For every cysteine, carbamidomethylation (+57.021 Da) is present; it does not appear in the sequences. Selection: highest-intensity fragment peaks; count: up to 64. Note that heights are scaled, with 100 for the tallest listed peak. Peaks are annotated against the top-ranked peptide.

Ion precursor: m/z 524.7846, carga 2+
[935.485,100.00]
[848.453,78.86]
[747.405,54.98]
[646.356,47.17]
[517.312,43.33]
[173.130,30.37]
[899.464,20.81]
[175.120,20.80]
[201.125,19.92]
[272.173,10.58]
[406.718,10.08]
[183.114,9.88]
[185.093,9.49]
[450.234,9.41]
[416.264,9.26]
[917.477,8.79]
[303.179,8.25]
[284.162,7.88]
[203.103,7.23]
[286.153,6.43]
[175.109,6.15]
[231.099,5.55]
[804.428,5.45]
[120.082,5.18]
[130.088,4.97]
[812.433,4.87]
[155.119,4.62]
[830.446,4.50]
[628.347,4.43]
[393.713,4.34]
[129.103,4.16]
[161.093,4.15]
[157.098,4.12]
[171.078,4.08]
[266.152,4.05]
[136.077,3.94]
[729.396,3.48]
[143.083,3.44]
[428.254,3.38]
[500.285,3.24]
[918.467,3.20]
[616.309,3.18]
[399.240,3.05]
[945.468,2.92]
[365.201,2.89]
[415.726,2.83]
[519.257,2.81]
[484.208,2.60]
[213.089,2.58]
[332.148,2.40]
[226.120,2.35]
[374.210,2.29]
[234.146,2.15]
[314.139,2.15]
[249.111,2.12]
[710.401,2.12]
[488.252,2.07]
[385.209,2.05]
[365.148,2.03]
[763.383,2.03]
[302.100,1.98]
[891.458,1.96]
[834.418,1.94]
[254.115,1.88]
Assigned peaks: 175.120 [y1]; 303.179 [y2]; 416.264 [y3]; 517.312 [y4]; 646.356 [y5]; 747.405 [y6]; 848.453 [y7]; 935.485 [y8]; 201.125 [b2]; 286.153 [y2-NH3]; 399.240 [y3-NH3]; 500.285 [y4-NH3]; 628.347 [y5-H2O]; 729.396 [y6-H2O]; 365.201 [y6-H2O²⁺]; 830.446 [y7-H2O]; 415.726 [y7-H2O²⁺]; 917.477 [y8-H2O]; 918.467 [y8-NH3]; 183.114 [b2-H2O]; 284.162 [b3-H2O]; 385.209 [b4-H2O]; 173.130 [a2]; 175.109 [internal TT-CO]; 185.093 [internal TT-H2O]; 203.103 [internal TT]; 213.089 [internal TE-H2O]; 231.099 [internal TE]; 314.139 [internal TTE-H2O]; 332.148 [internal TTE]
Ranking:
1. ISTTETLQR: secure, 99%
Mods: none
Formula: C43H77N13O17
Theoretical neutral mass: 1047.5560 Da
Precursor error: -1.3 ppm
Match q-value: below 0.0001
Measured neutral mass: 1047.555 Da
Order taken from the database: none

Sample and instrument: Proteins were subjected to digestion with trypsin. MS2 spectra: HCD, acquired on Orbitrap Exploris 480.